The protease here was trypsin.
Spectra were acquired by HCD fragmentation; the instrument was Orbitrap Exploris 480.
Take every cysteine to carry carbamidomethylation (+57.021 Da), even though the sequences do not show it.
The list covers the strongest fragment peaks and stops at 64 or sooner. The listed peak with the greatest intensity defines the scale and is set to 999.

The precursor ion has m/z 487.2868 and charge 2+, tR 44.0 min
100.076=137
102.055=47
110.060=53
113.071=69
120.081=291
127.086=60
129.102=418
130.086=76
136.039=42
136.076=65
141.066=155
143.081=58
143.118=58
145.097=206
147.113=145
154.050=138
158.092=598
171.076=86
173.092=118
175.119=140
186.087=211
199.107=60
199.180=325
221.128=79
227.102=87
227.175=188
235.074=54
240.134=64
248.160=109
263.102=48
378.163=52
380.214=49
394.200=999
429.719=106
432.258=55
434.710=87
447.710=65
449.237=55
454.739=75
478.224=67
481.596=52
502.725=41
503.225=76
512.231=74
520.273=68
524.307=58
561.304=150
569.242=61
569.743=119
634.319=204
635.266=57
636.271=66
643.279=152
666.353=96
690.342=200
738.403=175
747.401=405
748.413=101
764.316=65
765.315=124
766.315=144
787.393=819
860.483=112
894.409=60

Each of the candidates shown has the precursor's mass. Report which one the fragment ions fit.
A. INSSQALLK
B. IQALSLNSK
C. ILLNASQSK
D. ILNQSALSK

C

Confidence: secure, 99%
Matched peaks:
y1-H2O 129.10
y1-NH3 130.09
y1 147.11
a2 199.18
b2 227.18
y4 449.24
y5 520.27
y6 634.32
y7 747.40
y8 860.48